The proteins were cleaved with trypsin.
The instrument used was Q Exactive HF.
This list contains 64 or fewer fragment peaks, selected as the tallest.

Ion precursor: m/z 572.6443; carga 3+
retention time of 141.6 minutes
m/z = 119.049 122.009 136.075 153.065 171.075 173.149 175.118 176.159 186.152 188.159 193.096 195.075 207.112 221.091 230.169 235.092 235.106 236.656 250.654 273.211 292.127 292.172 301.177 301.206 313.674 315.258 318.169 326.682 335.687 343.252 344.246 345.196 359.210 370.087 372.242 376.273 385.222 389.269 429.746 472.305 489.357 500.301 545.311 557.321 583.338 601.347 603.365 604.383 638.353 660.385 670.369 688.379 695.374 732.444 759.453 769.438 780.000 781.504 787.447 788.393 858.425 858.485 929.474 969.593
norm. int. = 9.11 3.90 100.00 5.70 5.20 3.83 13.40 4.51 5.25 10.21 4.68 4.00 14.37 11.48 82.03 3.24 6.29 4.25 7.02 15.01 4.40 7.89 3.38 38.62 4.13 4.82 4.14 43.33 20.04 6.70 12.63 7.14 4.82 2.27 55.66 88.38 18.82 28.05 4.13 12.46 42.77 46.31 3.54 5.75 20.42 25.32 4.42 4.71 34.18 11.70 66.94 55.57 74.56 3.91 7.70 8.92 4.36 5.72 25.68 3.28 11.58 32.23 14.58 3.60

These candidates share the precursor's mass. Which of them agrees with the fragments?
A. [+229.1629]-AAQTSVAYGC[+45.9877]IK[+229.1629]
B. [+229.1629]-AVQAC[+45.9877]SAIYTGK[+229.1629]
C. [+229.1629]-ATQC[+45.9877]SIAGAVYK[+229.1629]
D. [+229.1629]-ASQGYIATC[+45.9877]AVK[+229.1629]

[+229.1629]-AAQTSVAYGC[+45.9877]IK[+229.1629], candidate A.

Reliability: almost certain
Identified fragments: 136.08 is Imm-Y, 193.10 is internal YG-CO, 207.11 is internal AY-CO, 221.09 is internal YG, 230.17 is intact tag, 235.11 is internal AY, 273.21 is a1, 292.13 is internal AYG, 301.21 is b1, 344.25 is a2, 370.09 is internal YGC[+45.9877], 372.24 is b2, 376.27 is y1, 472.31 is a3, 489.36 is y2, 500.30 is b3, 583.34 is b4-H2O, 601.35 is b4, 638.35 is y3, 660.39 is a5, 670.37 is b5-H2O, 688.38 is b5, 695.37 is y4, 759.45 is a6, 769.44 is b6-H2O, 787.45 is b6, 858.49 is b7, 929.47 is y6